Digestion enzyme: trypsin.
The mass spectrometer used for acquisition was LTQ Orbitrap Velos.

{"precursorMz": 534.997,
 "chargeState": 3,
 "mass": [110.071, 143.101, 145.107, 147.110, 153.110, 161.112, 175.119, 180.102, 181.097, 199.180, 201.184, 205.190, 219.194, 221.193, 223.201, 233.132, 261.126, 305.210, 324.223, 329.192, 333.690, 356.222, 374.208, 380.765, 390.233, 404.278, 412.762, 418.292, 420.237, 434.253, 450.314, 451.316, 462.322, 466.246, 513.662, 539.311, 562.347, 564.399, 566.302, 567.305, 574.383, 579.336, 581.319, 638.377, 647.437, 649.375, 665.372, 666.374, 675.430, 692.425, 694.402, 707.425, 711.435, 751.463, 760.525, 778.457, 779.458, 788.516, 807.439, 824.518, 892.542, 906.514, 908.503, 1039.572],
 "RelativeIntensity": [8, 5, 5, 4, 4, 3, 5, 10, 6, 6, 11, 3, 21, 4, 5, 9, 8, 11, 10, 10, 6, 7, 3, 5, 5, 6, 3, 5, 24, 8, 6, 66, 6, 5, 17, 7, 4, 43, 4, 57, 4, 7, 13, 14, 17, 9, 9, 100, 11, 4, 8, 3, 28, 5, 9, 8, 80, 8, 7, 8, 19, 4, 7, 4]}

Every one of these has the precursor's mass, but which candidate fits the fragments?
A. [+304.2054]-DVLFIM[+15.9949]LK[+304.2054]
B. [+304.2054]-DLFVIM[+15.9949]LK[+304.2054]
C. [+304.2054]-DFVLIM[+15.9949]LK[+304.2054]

Candidate C: [+304.2054]-DFVLIM[+15.9949]LK[+304.2054]. Matched b and y ions stand at 10 for A, 10 for B and 12 for C.

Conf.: firm
Explained peaks: 233.132: IM[+15.9949]-CO internal, 261.126: IM[+15.9949] internal, 305.210: cleaved tag, 324.223: y3-CH4SO++, 356.222: y3++, 374.208: LIM[+15.9949] internal, 380.765: y4-CH4SO++, 412.762: y4++, 420.237: b1, 451.316: y1, 513.662: prec-CH4SO+++, 539.311: a2, 564.399: y2, 567.305: b2, 638.377: a3, 647.437: y3-CH4SO, 666.374: b3, 694.402: y3-NH3, 711.435: y3, 751.463: a4, 760.525: y4-CH4SO, 779.458: b4, 824.518: y4, 892.542: b5, 1039.572: b6